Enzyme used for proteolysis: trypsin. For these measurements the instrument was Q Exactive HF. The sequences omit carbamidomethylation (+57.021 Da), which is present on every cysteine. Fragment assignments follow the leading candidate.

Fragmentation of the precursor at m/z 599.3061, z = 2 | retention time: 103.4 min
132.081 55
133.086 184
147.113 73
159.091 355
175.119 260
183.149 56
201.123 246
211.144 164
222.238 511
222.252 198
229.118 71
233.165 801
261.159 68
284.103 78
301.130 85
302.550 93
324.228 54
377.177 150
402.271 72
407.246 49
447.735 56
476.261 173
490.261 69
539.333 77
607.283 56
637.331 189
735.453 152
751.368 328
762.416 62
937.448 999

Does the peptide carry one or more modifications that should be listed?
Modifications to report: none.

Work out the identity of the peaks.
y1 175.119 | y3 377.177 | y4 490.261 | y5 637.331 | y6 751.368 | y7 937.448 | b2 261.159 | a2 233.165 | internal LS 201.123 | internal WN 301.130 | Imm-W 159.091

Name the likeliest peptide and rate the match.
FIWNFLSDR 99%

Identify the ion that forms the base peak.
The annotation at m/z 937.448 is y7, which stands for the last 7 residues (WNFLSDR), charge 1+.

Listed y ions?
y1, y3, y4, y5, y6 and y7.

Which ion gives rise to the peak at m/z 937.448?
The ion y7 gives the peak at m/z 937.448; it corresponds to the last 7 residues (WNFLSDR), charge 1+.

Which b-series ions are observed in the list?
b2.